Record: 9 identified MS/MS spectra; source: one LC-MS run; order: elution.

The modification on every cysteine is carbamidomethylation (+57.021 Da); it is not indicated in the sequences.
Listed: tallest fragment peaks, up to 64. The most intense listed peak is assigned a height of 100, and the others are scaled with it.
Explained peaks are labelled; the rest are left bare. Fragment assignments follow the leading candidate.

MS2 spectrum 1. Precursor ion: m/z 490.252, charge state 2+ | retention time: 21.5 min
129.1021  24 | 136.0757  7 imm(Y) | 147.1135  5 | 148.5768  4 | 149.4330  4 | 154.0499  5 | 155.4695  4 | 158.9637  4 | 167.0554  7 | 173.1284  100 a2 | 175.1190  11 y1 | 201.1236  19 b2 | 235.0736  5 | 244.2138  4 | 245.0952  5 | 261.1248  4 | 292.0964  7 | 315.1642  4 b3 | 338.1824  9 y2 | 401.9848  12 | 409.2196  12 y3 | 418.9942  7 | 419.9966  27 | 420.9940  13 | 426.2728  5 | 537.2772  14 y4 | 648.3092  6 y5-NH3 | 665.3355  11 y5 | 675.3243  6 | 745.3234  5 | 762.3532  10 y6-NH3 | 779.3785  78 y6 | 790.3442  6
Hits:
- TVNQQAYR, near certain
Modifications: none | Monoisotopic mass: 978.4883 Da | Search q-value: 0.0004 | Neutral mass: 978.489 Da

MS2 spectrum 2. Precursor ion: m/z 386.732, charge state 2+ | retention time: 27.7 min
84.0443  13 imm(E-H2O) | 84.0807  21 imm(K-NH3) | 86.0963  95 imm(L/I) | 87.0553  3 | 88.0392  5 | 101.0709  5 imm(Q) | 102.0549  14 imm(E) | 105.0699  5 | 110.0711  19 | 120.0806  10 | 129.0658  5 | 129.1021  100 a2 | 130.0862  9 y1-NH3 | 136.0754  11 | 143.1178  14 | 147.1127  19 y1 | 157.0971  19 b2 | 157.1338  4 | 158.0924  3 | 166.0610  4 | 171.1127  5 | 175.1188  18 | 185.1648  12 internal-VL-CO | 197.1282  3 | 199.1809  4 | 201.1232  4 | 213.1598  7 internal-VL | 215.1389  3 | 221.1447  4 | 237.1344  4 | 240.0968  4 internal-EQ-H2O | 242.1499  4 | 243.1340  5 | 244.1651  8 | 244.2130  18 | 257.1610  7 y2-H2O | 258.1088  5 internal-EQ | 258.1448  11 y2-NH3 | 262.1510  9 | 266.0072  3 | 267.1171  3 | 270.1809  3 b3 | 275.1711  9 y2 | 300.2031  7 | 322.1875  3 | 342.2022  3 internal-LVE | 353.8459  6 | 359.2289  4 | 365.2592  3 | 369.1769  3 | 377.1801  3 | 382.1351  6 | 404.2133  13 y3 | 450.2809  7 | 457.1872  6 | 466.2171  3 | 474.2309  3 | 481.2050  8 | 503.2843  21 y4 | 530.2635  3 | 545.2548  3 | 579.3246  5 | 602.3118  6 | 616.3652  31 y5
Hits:
- GVLVEQK, near certain
Modifications: none | Monoisotopic mass: 771.4491 Da | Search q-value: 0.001 | Neutral mass: 771.449 Da

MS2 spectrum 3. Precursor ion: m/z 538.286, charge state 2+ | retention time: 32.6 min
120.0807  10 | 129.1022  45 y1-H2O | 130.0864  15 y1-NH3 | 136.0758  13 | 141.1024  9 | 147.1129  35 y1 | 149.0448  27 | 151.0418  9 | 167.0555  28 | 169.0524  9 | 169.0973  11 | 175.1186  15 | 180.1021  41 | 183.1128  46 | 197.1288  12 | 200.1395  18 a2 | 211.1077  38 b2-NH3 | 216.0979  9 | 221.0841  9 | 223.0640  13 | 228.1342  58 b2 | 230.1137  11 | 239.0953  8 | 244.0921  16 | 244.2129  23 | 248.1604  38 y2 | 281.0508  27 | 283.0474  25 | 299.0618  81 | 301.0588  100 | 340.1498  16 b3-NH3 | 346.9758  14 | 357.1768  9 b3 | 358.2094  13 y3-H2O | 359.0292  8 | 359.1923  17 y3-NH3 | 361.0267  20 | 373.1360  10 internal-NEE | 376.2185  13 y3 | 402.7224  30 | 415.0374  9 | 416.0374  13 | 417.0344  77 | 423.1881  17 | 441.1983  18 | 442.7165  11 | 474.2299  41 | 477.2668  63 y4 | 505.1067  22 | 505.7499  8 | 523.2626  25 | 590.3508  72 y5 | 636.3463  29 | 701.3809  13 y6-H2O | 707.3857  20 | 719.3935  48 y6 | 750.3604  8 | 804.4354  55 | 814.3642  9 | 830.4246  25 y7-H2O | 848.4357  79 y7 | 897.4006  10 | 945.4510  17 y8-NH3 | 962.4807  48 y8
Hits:
- LNEELTQTK, near certain
Modifications: none | Monoisotopic mass: 1074.5557 Da | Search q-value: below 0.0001 | Neutral mass: 1074.557 Da

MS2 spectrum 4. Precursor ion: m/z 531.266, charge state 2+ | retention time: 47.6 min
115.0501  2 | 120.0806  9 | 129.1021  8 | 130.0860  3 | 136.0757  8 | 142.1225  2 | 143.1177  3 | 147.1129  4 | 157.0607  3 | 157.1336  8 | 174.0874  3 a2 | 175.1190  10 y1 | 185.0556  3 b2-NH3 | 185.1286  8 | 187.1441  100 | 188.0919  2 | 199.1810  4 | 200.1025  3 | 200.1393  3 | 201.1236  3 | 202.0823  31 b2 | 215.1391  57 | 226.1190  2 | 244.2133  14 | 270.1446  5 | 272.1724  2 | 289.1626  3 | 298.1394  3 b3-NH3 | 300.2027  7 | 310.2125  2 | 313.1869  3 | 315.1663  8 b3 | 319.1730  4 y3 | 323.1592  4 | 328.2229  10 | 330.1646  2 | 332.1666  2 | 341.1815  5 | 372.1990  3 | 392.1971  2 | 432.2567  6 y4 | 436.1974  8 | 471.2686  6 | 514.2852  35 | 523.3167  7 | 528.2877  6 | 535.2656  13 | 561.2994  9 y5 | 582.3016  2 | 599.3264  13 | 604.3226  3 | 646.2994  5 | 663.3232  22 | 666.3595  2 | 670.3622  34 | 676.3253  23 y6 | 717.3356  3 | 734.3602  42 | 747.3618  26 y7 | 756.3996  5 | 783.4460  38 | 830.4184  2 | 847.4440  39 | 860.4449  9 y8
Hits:
- SNLADEISGR, near certain
Modifications: none | Monoisotopic mass: 1060.5149 Da | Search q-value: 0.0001 | Neutral mass: 1060.517 Da
Probably mixed in: TLLAQVM(ox)NR (2+), giving 215.14 b2; 289.16 y2; 328.22 b3; 436.20 y3; 535.27 y4; 663.32 y5; 734.36 y6; 847.44 y7

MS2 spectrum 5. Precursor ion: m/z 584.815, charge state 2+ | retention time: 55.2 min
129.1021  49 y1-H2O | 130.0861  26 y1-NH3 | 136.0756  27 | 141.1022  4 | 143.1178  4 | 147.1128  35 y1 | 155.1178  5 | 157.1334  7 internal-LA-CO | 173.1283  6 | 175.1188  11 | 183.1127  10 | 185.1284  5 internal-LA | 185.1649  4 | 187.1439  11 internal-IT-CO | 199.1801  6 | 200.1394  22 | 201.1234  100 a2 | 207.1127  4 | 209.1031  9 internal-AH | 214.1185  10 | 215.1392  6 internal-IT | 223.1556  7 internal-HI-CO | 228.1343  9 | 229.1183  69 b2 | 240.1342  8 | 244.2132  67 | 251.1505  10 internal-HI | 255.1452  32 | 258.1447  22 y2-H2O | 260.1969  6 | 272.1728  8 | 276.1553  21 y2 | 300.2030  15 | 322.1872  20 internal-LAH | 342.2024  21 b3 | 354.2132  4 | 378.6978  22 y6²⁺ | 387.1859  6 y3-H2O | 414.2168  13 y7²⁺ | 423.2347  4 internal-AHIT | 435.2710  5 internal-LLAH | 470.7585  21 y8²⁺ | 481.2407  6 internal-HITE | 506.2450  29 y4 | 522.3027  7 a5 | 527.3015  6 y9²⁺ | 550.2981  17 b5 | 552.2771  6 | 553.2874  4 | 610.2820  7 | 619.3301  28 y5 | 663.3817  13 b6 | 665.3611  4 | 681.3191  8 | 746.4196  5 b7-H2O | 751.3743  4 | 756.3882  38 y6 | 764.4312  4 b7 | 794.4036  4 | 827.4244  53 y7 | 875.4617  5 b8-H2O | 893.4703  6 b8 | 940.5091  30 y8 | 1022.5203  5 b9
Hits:
- DLLAHITEEK, near certain
Modifications: none | Monoisotopic mass: 1167.6136 Da | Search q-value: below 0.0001 | Neutral mass: 1167.615 Da

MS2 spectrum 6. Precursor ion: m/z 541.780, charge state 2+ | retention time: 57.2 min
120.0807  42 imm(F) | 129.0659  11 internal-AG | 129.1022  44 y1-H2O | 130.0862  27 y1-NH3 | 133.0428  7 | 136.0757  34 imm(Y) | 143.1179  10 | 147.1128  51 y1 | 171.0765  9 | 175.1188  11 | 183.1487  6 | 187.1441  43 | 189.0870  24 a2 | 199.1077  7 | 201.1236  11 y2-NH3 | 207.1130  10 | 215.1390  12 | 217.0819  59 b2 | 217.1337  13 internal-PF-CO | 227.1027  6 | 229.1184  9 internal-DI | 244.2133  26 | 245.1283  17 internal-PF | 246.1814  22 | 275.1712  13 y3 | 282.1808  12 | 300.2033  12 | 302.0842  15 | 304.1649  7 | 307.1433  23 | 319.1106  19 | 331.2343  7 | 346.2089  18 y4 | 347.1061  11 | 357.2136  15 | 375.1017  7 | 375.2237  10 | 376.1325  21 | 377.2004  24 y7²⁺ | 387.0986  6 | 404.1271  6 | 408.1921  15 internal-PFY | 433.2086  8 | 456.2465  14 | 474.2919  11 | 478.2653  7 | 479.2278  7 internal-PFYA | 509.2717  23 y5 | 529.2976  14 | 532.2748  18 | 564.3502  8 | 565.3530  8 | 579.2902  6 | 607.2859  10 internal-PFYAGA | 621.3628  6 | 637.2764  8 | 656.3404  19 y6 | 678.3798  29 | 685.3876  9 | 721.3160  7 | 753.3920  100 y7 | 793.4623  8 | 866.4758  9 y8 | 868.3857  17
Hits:
- TDIPFYAGAK, near certain
Modifications: none | Monoisotopic mass: 1081.5444 Da | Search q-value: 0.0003 | Neutral mass: 1081.545 Da

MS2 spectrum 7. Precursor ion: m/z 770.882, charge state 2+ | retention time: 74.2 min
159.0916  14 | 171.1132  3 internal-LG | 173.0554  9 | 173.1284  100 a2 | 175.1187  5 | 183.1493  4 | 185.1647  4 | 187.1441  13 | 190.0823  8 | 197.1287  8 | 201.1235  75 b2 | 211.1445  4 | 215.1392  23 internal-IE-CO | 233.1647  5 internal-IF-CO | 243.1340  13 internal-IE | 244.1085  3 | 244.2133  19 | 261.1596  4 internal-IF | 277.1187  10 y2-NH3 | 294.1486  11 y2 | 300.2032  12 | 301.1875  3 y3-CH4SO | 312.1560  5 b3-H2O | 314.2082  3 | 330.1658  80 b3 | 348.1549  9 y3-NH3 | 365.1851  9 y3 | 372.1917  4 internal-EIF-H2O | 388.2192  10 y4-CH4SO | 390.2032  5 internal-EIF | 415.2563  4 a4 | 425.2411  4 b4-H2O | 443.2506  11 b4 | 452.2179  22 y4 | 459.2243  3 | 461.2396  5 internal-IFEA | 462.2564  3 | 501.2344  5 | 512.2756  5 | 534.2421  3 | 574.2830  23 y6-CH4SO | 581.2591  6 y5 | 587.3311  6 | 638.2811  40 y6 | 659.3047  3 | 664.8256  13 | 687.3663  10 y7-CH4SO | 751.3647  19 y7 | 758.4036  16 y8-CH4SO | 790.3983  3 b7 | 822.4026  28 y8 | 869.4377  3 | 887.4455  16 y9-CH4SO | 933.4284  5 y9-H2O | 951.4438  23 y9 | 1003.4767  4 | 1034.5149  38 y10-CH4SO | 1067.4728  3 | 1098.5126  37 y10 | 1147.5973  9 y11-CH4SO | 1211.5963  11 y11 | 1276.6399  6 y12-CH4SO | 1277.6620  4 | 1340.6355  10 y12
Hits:
- SIEIFEALGESAM(ox)K, near certain
Modifications: oxidation on M13 | Monoisotopic mass: 1539.7491 Da | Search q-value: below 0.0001 | Neutral mass: 1539.749 Da

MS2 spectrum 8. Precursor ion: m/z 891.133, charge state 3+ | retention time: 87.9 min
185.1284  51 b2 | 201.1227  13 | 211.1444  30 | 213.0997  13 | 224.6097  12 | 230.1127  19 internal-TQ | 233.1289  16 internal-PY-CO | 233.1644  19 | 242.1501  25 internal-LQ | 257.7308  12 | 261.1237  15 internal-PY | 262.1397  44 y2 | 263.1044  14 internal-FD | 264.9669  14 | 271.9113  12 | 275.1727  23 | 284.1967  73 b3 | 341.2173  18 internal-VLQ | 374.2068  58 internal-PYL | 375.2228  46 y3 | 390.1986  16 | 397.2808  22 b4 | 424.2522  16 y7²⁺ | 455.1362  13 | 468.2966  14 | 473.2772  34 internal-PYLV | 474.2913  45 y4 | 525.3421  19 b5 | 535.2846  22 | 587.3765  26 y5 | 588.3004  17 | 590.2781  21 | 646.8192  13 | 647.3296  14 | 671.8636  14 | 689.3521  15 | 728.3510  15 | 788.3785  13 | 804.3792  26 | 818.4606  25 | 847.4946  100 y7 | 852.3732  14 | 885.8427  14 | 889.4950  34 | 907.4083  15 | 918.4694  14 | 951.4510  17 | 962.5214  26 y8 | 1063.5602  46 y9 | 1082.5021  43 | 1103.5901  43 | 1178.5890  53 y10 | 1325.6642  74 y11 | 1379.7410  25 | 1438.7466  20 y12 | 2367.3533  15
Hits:
- LAVLQGFSSTTQIFDTDPYLVIDK, near certain
Modifications: none | Monoisotopic mass: 2670.3792 Da | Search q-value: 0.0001 | Neutral mass: 2670.377 Da

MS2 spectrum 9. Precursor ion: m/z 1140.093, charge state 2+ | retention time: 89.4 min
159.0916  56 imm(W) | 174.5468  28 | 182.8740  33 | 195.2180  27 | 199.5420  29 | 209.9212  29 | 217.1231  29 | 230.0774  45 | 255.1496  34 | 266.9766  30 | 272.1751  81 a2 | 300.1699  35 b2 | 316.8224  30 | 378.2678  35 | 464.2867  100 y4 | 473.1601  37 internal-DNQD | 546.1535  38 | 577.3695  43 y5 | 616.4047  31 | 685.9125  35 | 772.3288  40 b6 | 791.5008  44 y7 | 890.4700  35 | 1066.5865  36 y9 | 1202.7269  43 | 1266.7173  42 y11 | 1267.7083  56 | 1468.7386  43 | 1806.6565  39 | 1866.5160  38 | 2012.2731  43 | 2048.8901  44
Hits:
- WIDNQDIQSLM(ox)QTIIFGLK, very likely
Modifications: oxidation on M11 | Monoisotopic mass: 2278.1668 Da | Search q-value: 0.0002 | Neutral mass: 2278.171 Da

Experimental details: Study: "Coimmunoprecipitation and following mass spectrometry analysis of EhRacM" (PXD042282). Taxonomy: Entamoeba histolytica HM-1:IMSS. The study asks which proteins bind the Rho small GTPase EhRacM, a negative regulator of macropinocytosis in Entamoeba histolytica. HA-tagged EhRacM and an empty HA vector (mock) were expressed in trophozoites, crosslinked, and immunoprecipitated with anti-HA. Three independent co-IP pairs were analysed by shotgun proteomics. The digest was prepared with trypsin. Measured on Orbitrap Fusion Lumos.